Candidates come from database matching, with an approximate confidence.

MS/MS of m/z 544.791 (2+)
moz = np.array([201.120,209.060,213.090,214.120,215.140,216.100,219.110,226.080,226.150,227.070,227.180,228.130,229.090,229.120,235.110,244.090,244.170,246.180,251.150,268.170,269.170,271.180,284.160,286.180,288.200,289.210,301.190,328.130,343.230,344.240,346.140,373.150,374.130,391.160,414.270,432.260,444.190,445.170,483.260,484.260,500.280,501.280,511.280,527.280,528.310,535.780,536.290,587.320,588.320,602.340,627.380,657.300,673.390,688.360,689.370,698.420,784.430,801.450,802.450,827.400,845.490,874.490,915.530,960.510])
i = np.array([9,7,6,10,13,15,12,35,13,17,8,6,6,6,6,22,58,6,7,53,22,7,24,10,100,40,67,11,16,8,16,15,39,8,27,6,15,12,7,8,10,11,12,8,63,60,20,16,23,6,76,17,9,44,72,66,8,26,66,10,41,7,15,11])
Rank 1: QDFAVNLGPK
Assignment confidence: 99%
Modifications: none; Elemental formula: C49H77N13O15; Backbone bonds with an ion: 8 of 9; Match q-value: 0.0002; Organism: Rattus norvegicus; Precursor neutral mass: 1087.567 Da; Stretches of unproven order: P9-K10
Ions assigned:
244.170 y2
301.190 y3
414.270 y4
528.310 y5
627.380 y6
698.420 y7
845.490 y8
960.510 y9
244.090 b2
391.160 b3
284.160 y3-NH3
511.280 y5-NH3
226.080 b2-H2O
227.070 b2-NH3
373.150 b3-H2O
374.130 b3-NH3
444.190 b4-H2O
445.170 b4-NH3
657.300 b6-H2O
827.400 b8-H2O
216.100 a2
535.780 p-H2O++
214.120 internal VN
219.110 internal FA

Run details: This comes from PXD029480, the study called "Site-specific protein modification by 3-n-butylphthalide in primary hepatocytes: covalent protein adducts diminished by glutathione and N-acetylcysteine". The sample was sourced from Rattus norvegicus. The study compares the hepatotoxicity of 3-n-butylphthalide and its major metabolites in primary human and rat hepatocytes, and maps covalent protein adducts formed by the reactive metabolite 3-OH-NBP. It also tests whether glutathione or N-acetylcysteine reduces these adducts. The single deposited run appears to be a control sample from rat hepatocytes. The proteins underwent trypsin digestion. Spectra from Q Exactive HF-X.